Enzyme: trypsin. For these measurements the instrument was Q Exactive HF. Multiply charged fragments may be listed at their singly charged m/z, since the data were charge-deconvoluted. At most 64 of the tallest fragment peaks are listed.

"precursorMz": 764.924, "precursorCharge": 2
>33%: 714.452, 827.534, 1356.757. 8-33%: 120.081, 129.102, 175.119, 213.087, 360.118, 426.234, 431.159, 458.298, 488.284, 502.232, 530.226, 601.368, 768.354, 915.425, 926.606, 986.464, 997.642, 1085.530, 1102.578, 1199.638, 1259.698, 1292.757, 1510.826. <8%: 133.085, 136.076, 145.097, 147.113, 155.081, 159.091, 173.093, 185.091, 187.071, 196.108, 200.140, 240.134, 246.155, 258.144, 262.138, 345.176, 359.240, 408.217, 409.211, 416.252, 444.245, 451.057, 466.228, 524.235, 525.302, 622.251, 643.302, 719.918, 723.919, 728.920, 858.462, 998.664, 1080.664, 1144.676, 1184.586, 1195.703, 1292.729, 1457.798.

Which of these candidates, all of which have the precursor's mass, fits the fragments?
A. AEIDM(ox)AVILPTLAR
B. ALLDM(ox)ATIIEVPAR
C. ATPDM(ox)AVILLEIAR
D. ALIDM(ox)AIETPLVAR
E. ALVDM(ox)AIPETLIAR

Option C: ATPDM(ox)AVILLEIAR.

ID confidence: near certain
Annotated peaks: 145.097 = a2, 155.081 = b2-H2O, 173.093 = b2, 175.119 = y1, 185.091 = internal PD-CO, 213.087 = internal PD, 246.155 = y2, 359.240 = y3, 431.159 = internal PDM(ox)A, 488.284 = y4, 530.226 = internal PDM(ox)AV, 601.368 = y5, 714.452 = y6, 827.534 = y7, 926.606 = y8, 997.642 = y9, 1144.676 = y10, 1195.703 = y11-CH4SO, 1259.698 = y11, 1292.757 = y12-CH4SO, 1356.757 = y12, 1457.798 = y13